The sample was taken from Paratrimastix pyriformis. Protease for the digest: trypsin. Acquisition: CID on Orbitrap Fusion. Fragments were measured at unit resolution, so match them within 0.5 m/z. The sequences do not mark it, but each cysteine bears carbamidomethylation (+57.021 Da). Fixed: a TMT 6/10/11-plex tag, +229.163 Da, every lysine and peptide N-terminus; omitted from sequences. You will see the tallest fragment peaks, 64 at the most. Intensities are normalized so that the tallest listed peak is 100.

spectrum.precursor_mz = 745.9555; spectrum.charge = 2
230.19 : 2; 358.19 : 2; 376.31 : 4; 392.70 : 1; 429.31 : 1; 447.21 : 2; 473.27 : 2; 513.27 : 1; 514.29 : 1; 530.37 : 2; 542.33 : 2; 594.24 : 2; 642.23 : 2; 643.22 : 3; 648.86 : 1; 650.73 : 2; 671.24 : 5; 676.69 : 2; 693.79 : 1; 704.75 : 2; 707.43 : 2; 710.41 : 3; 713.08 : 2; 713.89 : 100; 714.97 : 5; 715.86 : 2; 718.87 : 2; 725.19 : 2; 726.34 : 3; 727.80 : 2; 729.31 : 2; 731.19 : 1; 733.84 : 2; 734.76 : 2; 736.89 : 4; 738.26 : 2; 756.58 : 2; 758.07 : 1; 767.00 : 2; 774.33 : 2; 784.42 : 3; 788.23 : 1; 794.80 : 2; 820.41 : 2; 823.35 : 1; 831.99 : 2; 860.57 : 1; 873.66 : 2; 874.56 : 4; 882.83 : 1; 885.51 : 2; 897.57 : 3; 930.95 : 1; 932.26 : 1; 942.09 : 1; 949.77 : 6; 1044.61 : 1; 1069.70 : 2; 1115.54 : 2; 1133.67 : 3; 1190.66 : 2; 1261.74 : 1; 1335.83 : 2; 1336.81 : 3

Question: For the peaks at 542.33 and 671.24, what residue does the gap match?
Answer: The gap is 128.91, which matches glutamate (E), residue mass 129.04.

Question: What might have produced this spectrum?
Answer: QALEILM[Oxidation]AK
Conf.: 99%

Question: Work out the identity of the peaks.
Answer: 376.31 -> y1, 447.21 -> y2, 1133.67 -> y8, 542.33 -> b3, 671.24 -> b4, 784.42 -> b5, 897.57 -> b6, 736.89 -> p-H2O^2+

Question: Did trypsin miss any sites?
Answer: No.